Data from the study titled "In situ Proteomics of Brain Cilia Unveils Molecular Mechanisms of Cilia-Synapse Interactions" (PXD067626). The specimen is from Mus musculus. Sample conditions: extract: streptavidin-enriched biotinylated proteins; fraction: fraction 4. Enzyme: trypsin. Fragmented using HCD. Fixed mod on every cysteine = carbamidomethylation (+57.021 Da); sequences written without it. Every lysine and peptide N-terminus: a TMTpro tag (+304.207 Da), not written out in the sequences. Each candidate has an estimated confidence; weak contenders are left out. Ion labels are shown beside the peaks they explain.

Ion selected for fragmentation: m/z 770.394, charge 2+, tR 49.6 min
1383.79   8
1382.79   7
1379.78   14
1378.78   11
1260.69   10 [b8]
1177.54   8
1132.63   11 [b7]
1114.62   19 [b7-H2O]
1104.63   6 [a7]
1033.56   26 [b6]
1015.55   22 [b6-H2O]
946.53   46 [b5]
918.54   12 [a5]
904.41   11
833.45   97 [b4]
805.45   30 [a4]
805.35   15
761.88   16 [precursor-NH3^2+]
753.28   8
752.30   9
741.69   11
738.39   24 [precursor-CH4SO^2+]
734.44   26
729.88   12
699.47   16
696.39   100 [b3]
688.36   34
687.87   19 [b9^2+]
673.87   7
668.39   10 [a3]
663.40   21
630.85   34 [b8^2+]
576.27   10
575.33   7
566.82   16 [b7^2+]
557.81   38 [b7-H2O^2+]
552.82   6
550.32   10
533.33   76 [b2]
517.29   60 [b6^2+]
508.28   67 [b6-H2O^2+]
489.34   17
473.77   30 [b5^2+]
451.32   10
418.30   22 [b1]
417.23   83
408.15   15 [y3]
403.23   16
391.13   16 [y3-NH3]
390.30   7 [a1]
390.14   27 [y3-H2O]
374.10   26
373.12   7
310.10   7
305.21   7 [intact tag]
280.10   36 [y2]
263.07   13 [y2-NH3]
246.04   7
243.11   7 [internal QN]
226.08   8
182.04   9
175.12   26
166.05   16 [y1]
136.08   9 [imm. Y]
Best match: LDYHISVQNM[+15.9949] (firm)
Modified residues: oxidation on M10; Elemental formula: C61[13C]7H107N15[15N]2O21S; Calculated mass: 1538.7724 Da; Share of listed intensity explained: 67%; Bond coverage: 9 of 9; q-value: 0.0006; Protein: ATP synthase peripheral stalk subunit b, mitochondrial (Atp5pb, Q9CQQ7); Residues: 197-206; Organism: Mus musculus; Neutral mass: 1538.773 Da; Order not fixed by the main ion series: none